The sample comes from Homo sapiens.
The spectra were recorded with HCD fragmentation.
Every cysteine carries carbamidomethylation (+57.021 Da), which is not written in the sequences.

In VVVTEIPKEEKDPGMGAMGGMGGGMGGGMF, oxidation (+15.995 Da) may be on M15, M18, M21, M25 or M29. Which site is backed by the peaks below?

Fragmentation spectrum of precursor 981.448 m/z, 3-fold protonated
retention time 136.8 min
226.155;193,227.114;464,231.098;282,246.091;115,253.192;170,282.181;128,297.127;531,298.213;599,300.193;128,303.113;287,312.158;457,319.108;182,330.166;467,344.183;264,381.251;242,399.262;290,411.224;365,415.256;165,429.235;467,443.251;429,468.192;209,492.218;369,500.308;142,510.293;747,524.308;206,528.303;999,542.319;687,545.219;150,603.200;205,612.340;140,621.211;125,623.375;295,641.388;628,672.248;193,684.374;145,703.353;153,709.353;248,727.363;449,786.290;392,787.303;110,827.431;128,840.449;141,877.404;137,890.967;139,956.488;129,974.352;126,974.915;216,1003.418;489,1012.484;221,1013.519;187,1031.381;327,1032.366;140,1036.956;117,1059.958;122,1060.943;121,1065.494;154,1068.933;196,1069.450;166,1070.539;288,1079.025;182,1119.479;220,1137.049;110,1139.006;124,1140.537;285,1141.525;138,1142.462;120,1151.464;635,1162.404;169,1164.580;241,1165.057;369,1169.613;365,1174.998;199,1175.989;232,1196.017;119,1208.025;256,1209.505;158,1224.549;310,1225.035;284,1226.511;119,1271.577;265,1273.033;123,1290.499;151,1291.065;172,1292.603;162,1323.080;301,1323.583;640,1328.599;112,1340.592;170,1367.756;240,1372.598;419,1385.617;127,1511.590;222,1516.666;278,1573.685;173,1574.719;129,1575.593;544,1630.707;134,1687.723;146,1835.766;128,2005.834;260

M25 carries the modification: VVVTEIPKEEKDPGMGAMGGMGGGM(ox)GGGMF. M25 fits y7 at 672.248, y9 at 786.290 and b21(2+) at 1079.025; the alternative, M21, fails to. y2 at 297.127, y5 at 468.192 and b28(2+) at 1323.583 will fit M25 but will not fit M29. The ion evidence from y7 at 672.248, y9 at 786.290 and y12 at 1031.381 matches a modified M25 and not a modification on M18.

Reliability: near certain, 98%
What each peak is:
m/z 297.127: y2
m/z 468.192: y5
m/z 672.248: y7
m/z 786.290: y9
m/z 974.352: y11
m/z 1031.381: y12
m/z 1162.404: y13
m/z 1290.499: y15
m/z 1575.593: y18
m/z 1151.464: y24(2+)
m/z 1208.025: y25(2+)
m/z 1323.080: y27(2+)
m/z 1372.598: y28(2+)
m/z 298.213: b3
m/z 399.262: b4
m/z 528.303: b5
m/z 641.388: b6
m/z 1367.756: b12
m/z 684.374: b12(2+)
m/z 890.967: b17(2+)
m/z 956.488: b18(2+)
m/z 1013.519: b20(2+)
m/z 1079.025: b21(2+)
m/z 1323.583: b28(2+)
m/z 1511.590: y18-CH4SO
m/z 1119.479: y24-CH4SO(2+)
m/z 1142.462: y24-H2O(2+)
m/z 1291.065: y27-CH4SO(2+)
m/z 1340.592: y28-CH4SO(2+)
m/z 381.251: b4-H2O
m/z 510.293: b5-H2O
m/z 623.375: b6-H2O
m/z 500.308: a5
m/z 246.091: int GMG
m/z 282.181: int VVT-H2O
m/z 300.193: int VVT
m/z 303.113: int GGMG
m/z 312.158: int VTE-H2O
m/z 319.108: int GGGM(ox)
m/z 330.166: int VTE
m/z 344.183: int TEI
m/z 429.235: int VVTE
m/z 443.251: int VTEI
m/z 545.219: int PGMGAM
m/z 612.340: int PKEEK
m/z 727.363: int PKEEKD